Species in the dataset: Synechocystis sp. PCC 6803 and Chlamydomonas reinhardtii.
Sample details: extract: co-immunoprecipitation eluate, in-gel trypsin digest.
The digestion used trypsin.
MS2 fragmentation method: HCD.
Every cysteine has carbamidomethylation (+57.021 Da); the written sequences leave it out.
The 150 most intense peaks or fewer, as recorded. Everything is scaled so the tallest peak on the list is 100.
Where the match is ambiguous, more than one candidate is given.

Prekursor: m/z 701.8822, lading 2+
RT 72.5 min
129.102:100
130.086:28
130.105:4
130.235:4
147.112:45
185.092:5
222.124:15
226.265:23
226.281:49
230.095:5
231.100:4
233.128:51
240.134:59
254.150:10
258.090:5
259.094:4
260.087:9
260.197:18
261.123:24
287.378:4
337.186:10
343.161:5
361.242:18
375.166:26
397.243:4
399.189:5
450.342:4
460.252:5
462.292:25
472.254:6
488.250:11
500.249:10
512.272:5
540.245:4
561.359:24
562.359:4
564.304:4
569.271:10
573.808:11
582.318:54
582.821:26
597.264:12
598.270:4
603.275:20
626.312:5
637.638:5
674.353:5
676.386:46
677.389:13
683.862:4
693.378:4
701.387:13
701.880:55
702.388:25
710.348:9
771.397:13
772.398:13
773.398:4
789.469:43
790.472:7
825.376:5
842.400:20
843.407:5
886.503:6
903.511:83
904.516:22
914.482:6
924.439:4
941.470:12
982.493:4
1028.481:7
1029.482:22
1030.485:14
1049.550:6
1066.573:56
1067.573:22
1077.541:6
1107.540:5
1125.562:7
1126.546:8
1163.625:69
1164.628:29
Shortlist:
- [Gln->pyro-Glu]-QKPYNLDVTTLK - 99%
Chemical formula: C64H103N15O20 | Calculated mass: 1401.7504 Da | Intensity explained: 78% | Source protein: DNA-directed RNA polymerase subunit alpha (rpoA, Q8HUH2) | Stretches of unproven order: Q1-K2
Explained peaks:
147.11,y1
260.20,y2
361.24,y3
462.29,y4
561.36,y5
676.39,y6
789.47,y7
903.51,y8
1066.57,y9
1163.63,y10
582.32,y10^2+
240.13,b2
337.19,b3
500.25,b4
842.40,b7
941.47,b8
129.10,y1-H2O
130.09,y1-NH3
1049.55,y9-NH3
573.81,y10-NH3^2+
222.12,b2-H2O
597.26,b5-NH3
710.35,b6-NH3
825.38,b7-NH3
924.44,b8-NH3
1125.56,b10-H2O
1126.55,b10-NH3
472.25,a4
701.88,parent^2+
233.13,internal PY-CO
261.12,internal PY
343.16,internal NLD
375.17,internal PYN
488.25,internal PYNL
603.28,internal PYNLD
130.11,y1-H2O 13C
562.36,y5 13C
582.82,y10^2+ 13C
598.27,b5-NH3 13C
677.39,y6 13C
790.47,y7 13C
843.41,b7 13C
904.52,y8 13C
1067.57,y9 13C
1164.63,y10 13C